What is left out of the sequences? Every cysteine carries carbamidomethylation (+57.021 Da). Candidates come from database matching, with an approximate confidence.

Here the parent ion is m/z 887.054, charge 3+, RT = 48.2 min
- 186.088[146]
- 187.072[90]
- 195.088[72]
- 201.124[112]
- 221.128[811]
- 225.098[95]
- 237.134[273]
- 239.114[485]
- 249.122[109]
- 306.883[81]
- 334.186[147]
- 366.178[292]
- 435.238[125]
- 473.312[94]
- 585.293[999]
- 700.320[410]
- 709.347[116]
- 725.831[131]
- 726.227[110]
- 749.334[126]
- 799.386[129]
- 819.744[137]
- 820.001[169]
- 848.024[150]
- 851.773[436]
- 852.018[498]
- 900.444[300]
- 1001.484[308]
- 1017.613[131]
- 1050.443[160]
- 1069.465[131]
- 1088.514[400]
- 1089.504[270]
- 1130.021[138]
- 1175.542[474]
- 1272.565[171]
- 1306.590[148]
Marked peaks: 585.293: y4; 700.320: y5 +D; 799.386: y6 +V; 900.444: y7 +T; 1001.484: y8 +T; 1088.514: y9 +S; 1175.542: y10 +S; 1306.590: y11 +M; 749.334: b6; 1050.443: b9-H2O
Best hit: VFSHYDSMTVGEMSSTTVDHCIR
ID confidence: high
Elemental formula: C111H171N31O39S3; Intensity explained: 38%; Bonds covered: 9 of 22; Protein match: Trehalose-6-phosphate hydrolase (treA, P39795); Neutral mass: 2658.140 Da

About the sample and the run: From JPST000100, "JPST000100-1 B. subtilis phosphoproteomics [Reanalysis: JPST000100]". Taxon: Bacillus subtilis. Conditions of this sample: extract: phosphopeptide enrichment. The digesting enzyme was trypsin. Instrument of acquisition: TripleTOF 5600.